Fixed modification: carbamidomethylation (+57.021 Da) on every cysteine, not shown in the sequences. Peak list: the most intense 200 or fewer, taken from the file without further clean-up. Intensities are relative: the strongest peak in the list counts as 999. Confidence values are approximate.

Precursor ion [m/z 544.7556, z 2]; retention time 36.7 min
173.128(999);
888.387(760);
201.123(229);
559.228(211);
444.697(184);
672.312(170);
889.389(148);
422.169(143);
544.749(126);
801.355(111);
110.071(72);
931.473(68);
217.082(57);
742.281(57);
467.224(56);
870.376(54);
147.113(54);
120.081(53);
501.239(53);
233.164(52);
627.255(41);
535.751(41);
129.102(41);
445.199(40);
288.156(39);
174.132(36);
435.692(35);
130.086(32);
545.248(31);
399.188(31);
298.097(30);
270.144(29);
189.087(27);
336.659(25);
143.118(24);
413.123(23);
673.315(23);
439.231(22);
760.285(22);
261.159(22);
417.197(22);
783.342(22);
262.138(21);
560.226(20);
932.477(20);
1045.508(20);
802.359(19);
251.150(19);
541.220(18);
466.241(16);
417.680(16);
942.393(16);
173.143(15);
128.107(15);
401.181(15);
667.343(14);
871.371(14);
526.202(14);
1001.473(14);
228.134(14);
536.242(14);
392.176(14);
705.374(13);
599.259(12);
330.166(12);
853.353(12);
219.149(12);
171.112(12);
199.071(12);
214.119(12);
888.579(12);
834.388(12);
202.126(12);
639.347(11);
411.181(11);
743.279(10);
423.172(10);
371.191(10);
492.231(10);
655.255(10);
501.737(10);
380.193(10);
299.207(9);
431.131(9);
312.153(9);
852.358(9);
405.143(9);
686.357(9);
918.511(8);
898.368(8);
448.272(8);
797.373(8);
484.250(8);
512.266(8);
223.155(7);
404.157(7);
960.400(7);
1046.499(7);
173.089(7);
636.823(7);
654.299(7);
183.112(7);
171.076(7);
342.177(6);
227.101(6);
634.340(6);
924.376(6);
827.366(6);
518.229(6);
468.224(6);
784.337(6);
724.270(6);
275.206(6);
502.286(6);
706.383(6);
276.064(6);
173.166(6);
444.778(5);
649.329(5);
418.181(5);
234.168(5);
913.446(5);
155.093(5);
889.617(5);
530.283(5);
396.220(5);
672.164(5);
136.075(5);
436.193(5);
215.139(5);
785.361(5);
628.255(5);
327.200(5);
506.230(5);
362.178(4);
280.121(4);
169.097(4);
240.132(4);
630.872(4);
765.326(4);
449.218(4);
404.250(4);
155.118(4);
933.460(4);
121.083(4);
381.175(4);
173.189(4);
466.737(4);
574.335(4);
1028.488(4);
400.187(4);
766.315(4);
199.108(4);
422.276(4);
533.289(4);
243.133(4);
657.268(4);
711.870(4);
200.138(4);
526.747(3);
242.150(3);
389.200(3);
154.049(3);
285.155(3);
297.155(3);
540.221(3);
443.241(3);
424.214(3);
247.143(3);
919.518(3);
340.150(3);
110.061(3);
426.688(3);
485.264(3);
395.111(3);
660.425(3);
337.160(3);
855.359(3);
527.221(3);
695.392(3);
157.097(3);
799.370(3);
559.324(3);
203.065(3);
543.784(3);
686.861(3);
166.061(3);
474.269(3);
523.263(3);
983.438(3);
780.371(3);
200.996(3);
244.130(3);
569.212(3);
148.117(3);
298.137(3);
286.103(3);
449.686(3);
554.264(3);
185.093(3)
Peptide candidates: {"SLSELHCDK": "very strong, 99%"}
PTMs: only the fixed ones
Precursor error: -0.1 ppm
Bond coverage: 8 of 8
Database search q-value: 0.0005
Order taken from the database: none
What each peak is: 110.071 = Imm-H | 129.102 = y1-H2O+ | 130.086 = y1-NH3+ | 147.113 = y1+ | 148.117 = y1+ M+1 | 173.128 = a2+ | 183.112 = b2-H2O+ | 189.087 = internal SE-CO | 199.071 = internal SE-H2O | 201.123 = b2+ | 202.126 = b2+ M+1 | 215.139 = internal EL-CO | 217.082 = internal SE | 223.155 = internal LH-CO | 243.133 = internal EL | 244.130 = y2-H2O+ | 251.150 = internal LH | 262.138 = y2+ | 270.144 = b3-H2O+ | 276.064 = internal CD | 280.121 = y4++ | 288.156 = b3+ | 298.097 = internal HC | 312.153 = internal LSE-H2O | 330.166 = internal LSE | 336.659 = y5++ | 337.160 = y5++ M+1 | 380.193 = internal ELH | 389.200 = a4+ | 392.176 = y6-H2O++ | 399.188 = b4-H2O+ | 400.187 = b4-H2O+ M+1 | 401.181 = y6++ | 404.157 = y3-H2O+ | 405.143 = y3-NH3+ | 411.181 = internal LHC | 413.123 = internal HCD | 417.197 = b4+ | 422.169 = y3+ | 423.172 = y3+ M+1 | 435.692 = y7-H2O++ | 436.193 = y7-H2O++ M+1 | 444.697 = y7++ | 445.199 = y7++ M+1 | 467.224 = internal SELH | 468.224 = internal SELH M+1 | 492.231 = y8-H2O++ | 501.239 = y8++ | 501.737 = y8++ M+1 | 502.286 = a5+ | 512.266 = b5-H2O+ | 530.283 = b5+ | 535.751 = p-H2O++ | 536.242 = p-NH3++ | 540.221 = internal ELHC | 541.220 = y4-H2O+ | 559.228 = y4+ | 560.226 = y4+ M+1 | 639.347 = a6+ | 649.329 = b6-H2O+ | 654.299 = y5-H2O+ | 667.343 = b6+ | 672.312 = y5+ | 673.315 = y5+ M+1 | 783.342 = y6-H2O+ | 799.370 = a7+ | 801.355 = y6+ | 802.359 = y6+ M+1 | 827.366 = b7+ | 870.376 = y7-H2O+ | 888.387 = y7+ | 889.389 = y7+ M+1 | 942.393 = b8+ | 1001.473 = y8+

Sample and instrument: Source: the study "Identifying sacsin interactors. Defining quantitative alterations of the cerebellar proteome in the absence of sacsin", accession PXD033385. Species listed for the study: Homo sapiens and Mus musculus. Sample details: strain: C57BL/6; material: cerebellum; genotype: wild type; extract: whole tissue lysate (8 M urea); method: Orbitrap Exploris 480. Digestion was done with trypsin. Fragment ions were generated by HCD.